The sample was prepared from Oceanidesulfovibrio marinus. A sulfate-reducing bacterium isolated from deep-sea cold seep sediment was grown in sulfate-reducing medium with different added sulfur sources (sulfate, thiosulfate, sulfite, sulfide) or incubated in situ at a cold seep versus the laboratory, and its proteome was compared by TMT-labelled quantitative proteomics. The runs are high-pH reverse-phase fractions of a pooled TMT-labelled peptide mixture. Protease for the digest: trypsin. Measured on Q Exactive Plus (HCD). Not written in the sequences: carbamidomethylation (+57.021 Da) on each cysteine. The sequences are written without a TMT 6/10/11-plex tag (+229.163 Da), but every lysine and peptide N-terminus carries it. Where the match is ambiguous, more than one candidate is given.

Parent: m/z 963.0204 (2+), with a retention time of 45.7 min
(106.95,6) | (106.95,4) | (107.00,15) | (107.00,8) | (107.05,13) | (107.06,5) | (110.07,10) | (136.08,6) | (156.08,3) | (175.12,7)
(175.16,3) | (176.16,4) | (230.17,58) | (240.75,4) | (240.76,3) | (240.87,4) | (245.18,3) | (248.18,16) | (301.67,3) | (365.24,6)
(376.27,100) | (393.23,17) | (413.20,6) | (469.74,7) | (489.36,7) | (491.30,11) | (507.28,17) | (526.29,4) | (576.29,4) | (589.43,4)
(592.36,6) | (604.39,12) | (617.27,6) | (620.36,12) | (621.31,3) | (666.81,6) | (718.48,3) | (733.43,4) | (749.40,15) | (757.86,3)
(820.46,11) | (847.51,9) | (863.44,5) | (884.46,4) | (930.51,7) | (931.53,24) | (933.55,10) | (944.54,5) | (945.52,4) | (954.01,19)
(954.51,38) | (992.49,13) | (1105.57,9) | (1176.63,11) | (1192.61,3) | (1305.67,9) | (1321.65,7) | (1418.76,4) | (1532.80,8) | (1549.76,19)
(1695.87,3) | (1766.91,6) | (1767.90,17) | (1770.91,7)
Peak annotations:
m/z 376.27: y1 +K
m/z 491.30: y2 +D
m/z 604.39: y3 +L
m/z 733.43: y4 +E
m/z 820.46: y5 +S
m/z 933.55: y6 +L
m/z 1176.63: y8 +NE
m/z 1305.67: y9 +E
m/z 1418.76: y10 +I
m/z 1532.80: y11 +N
m/z 393.23: b1 +Y
m/z 507.28: b2 +N
m/z 620.36: b3 +I
m/z 749.40: b4 +E
m/z 863.44: b5 +N
m/z 992.49: b6 +E
m/z 1105.57: b7 +L
m/z 1192.61: b8 +S
m/z 1321.65: b9 +E
m/z 1549.76: b11 +LD
m/z 365.24: a1
m/z 592.36: a3
m/z 954.01: precursor-H2O 2+
m/z 954.51: precursor-NH3 2+
m/z 136.08: immonium Y
m/z 230.17: tag ion
Call: YNIENELSELDK (0.99)
Modified residues: only the fixed ones
Molecular formula: C79[13C]8H139N17[15N]2O29
Theoretical neutral mass: 1924.0195 Da
Precursor mass error: +3.5 ppm
Intensity explained: 63%
Bond coverage: 11 of 11
Precursor neutral mass: 1924.026 Da
Residues whose order the peaks leave open: none